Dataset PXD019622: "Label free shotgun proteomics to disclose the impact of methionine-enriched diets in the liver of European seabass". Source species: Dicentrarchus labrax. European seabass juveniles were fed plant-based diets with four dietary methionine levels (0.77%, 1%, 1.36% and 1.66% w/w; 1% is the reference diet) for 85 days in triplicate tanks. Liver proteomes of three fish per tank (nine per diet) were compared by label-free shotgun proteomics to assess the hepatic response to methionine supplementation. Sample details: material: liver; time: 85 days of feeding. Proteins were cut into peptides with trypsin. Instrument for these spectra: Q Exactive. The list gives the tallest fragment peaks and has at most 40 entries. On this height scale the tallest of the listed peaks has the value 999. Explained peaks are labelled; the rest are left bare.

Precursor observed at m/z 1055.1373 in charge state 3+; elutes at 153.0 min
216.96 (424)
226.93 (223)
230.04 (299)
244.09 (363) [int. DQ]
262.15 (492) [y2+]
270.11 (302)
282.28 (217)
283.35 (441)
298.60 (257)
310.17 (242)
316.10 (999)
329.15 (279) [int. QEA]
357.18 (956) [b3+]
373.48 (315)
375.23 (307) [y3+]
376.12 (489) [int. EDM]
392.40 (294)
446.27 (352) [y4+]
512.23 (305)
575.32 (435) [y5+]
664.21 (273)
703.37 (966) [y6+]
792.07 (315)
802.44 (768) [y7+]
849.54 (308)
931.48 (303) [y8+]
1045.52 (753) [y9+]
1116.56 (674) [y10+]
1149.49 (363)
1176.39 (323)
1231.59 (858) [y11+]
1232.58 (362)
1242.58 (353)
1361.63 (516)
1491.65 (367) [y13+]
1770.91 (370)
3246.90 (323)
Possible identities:
#1 LDQIDDLQDQLEDMMEDANEVQEALSR [very likely, 90%]
Modifications: none
Calculated mass: 3162.3969 Da
Error: -2.2 ppm
Explained intensity: 52%
Bonds covered: 12 of 26
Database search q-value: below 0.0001
Organism: Dicentrarchus labrax